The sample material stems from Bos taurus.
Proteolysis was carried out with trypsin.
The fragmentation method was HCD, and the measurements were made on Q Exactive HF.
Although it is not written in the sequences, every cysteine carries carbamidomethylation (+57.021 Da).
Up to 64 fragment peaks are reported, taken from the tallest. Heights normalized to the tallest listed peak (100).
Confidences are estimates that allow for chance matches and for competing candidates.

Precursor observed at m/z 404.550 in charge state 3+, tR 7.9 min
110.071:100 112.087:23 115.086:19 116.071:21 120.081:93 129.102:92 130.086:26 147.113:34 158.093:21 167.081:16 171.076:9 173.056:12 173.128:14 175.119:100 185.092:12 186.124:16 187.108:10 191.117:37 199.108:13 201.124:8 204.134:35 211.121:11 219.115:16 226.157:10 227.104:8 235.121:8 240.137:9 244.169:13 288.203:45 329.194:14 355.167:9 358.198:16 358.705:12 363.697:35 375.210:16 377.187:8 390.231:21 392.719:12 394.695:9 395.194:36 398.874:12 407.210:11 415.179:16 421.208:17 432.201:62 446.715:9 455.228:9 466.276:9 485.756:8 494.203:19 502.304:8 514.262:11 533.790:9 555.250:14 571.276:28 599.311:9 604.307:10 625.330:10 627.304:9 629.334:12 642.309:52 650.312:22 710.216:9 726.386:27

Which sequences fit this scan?
KEENAHLSVGK
Match confidence: 0.99
Other possibilities: none

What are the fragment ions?
110.071 -> imm H | 129.102 -> y1-H2O | 204.134 -> y2 | 147.113 -> y1 | 130.086 -> y1-NH3 | 390.231 -> y4 | 186.124 -> y2-H2O | 555.250 -> b5-NH3 | 398.874 -> parent-NH3(3+) | 185.092 -> b3-H2O(2+) | 187.108 -> y2-NH3 | 240.137 -> b2-H2O | 455.228 -> b8(2+) | 355.167 -> b6(2+) | 446.715 -> b8-NH3(2+)

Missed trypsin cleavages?
The peptide has 1, after K1.

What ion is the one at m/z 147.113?
The m/z 147.113 peak is y1, meaning the last residue (K), charge 1+.

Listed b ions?
b6 and b8.

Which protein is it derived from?
Uncharacterized protein (IFI16, A0A3Q1MUY5), residues 188 to 198.